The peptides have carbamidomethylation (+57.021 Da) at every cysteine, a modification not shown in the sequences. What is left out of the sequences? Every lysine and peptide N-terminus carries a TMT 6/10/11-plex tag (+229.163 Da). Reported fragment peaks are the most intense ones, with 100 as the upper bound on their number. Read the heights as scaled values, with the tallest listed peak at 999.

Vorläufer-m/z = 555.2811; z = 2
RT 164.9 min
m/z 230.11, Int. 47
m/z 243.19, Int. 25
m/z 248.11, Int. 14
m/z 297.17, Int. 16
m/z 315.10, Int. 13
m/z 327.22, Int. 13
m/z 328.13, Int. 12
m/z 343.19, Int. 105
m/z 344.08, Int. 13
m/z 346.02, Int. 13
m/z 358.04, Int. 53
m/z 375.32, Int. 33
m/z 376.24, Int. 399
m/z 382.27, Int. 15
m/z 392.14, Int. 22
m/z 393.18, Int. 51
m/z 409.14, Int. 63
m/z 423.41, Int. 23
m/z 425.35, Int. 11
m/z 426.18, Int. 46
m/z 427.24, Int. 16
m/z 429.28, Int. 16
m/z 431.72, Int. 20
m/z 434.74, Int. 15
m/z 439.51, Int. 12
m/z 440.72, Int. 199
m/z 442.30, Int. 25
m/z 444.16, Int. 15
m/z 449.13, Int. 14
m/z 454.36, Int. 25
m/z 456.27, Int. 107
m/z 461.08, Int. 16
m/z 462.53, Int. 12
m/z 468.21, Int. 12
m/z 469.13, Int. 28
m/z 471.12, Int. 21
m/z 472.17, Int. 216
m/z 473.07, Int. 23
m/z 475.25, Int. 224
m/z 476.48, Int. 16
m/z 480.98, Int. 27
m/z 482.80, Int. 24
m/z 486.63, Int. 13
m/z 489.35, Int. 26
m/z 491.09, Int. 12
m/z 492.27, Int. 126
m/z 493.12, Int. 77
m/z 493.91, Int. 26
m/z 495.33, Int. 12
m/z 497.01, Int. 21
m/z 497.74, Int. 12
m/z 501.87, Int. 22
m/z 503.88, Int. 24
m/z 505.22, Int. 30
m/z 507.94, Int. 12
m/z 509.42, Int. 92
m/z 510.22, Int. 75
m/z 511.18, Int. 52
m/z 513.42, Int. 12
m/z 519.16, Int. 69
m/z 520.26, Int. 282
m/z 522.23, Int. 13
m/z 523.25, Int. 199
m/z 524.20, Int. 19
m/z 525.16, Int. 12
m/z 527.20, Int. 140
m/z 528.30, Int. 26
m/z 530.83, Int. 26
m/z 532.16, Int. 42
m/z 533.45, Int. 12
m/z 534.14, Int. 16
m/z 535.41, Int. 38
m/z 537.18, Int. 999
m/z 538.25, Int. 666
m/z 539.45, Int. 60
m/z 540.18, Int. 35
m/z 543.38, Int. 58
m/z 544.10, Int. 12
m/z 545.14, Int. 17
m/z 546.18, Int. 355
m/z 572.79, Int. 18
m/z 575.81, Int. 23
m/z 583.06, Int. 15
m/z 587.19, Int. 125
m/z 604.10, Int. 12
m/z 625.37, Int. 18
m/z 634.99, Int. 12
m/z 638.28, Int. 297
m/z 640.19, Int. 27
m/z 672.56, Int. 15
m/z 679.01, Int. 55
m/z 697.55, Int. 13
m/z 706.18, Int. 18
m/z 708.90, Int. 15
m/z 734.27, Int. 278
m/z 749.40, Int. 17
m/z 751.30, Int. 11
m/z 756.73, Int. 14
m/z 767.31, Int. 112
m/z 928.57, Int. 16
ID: LEDFLED - 85%; alternatively other - 15%
Molecular formula: C47[13C]4H77N8[15N]O18 | Calculated mass: 1108.5491 Da | Error: -1.3 ppm | Explained intensity: 32% | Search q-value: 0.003 | Source protein: Dystonin (Dst, A0A8I5ZQD4) | Protein positions: 1193-1199 | Residues the ladder does not order: L5-D7
Peak assignments:
ion	m/z
b1	343.19
y3-H2O	358.04
y3	376.24
b2-H2O	454.36
b2	472.17
b2 isotope	473.07
y4-H2O	505.22
y4	523.25
y4 isotope	524.20
p-H2O^2	546.18
b3	587.19
y5	638.28
b4	734.27
y6	767.31

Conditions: Source species: Rattus norvegicus. Conditions of this sample: strain: Han Wistar (RjHan:WI); time: 12 weeks on diet; diet: CDAA and CSAA animals mixed in one TMT plex. Digestion enzyme: trypsin. Acquired on Orbitrap Fusion Lumos with CID. Fragment m/z values are accurate only to about 0.5.